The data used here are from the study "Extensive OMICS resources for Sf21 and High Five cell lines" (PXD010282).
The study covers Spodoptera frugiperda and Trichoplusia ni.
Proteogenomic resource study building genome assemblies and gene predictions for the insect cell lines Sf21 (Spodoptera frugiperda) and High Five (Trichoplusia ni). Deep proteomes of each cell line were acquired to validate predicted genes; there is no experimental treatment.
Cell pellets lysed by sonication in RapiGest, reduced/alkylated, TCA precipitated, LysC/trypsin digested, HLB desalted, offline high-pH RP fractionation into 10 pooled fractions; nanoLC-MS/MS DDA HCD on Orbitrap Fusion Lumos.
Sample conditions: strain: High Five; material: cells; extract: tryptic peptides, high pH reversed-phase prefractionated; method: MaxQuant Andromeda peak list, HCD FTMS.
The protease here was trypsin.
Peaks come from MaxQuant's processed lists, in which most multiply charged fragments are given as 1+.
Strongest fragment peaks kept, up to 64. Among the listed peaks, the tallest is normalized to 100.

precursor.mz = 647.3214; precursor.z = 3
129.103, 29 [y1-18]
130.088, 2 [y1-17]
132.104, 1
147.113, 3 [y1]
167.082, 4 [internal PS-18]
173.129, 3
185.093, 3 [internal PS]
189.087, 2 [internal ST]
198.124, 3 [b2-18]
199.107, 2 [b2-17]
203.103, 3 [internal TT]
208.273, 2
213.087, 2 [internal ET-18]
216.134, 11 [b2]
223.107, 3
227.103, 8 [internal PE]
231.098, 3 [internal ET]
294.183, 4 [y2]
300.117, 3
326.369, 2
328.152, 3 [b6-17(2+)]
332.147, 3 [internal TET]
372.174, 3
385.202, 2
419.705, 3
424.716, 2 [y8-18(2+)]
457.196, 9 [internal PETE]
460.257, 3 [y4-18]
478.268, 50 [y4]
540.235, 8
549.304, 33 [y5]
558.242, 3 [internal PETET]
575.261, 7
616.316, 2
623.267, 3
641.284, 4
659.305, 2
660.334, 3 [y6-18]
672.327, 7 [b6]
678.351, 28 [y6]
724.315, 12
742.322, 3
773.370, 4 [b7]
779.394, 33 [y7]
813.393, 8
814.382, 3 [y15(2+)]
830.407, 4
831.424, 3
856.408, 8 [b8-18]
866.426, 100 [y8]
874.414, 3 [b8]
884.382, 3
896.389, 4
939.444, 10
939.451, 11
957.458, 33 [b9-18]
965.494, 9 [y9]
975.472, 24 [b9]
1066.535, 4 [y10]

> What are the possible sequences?
SKPETETTTVSTEAPSFK - 0.99

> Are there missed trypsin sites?
Zero missed sites.

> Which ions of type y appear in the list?
y1, y2, y4, y5, y6, y7, y8, y9, y10 and y15.

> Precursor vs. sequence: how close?
Compared with the calculated m/z (647.3213), the error amounts to +0.1 ppm.

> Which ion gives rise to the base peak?
For m/z 866.426, the assignment is y8: the last 8 residues (STEAPSFK), charge 1+.